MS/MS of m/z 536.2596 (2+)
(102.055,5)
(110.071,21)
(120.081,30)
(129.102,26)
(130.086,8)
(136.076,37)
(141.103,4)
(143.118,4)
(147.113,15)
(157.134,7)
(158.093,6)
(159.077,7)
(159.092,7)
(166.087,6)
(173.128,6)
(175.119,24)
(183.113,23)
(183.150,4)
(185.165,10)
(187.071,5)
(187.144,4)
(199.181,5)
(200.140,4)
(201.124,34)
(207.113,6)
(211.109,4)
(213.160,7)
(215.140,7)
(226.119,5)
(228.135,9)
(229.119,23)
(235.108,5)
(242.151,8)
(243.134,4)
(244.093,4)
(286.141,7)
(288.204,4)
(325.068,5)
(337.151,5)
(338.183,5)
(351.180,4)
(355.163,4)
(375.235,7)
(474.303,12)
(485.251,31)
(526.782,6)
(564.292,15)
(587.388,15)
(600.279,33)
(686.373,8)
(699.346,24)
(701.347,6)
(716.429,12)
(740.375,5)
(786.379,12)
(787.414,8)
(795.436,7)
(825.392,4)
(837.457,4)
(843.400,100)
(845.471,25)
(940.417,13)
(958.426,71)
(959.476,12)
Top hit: LDGSVDFYR (confidence 99%)
PTMs: none
Chemical formula: C48H70N12O16
Theoretical neutral mass: 1070.5033 Da
Precursor error: +1.3 ppm
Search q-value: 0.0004
Measured neutral mass: 1070.505 Da
Assignments:
(102.055,5) ?
(110.071,21) ?
(120.081,30) imm F
(129.102,26) ?
(130.086,8) ?
(136.076,37) imm Y
(141.103,4) ?
(143.118,4) ?
(147.113,15) ?
(157.134,7) ?
(158.093,6) y1-NH3
(159.077,7) ?
(159.092,7) ?
(166.087,6) ?
(173.128,6) ?
(175.119,24) y1
(183.113,23) ?
(183.150,4) ?
(185.165,10) ?
(187.071,5) ?
(187.144,4) ?
(199.181,5) ?
(200.140,4) ?
(201.124,34) a2
(207.113,6) ?
(211.109,4) b2-H2O
(213.160,7) ?
(215.140,7) ?
(226.119,5) ?
(228.135,9) ?
(229.119,23) b2
(235.108,5) ?
(242.151,8) ?
(243.134,4) ?
(244.093,4) ?
(286.141,7) b3
(288.204,4) ?
(325.068,5) ?
(337.151,5) ?
(338.183,5) y2
(351.180,4) ?
(355.163,4) b4-H2O
(375.235,7) ?
(474.303,12) ?
(485.251,31) y3
(526.782,6) ?
(564.292,15) ?
(587.388,15) ?
(600.279,33) y4
(686.373,8) ?
(699.346,24) y5
(701.347,6) ?
(716.429,12) ?
(740.375,5) ?
(786.379,12) y6
(787.414,8) ?
(795.436,7) ?
(825.392,4) y7-H2O
(837.457,4) ?
(843.400,100) y7
(845.471,25) ?
(940.417,13) y8-H2O
(958.426,71) y8
(959.476,12) ?

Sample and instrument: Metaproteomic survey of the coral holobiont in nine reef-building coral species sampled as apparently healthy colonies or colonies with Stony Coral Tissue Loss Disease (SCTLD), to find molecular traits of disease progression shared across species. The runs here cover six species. Sample details: organism: Meandrina meandrites; material: coral nubbin (tissue with skeleton). Cleaved with trypsin. Note that the instrument was Orbitrap Fusion Lumos.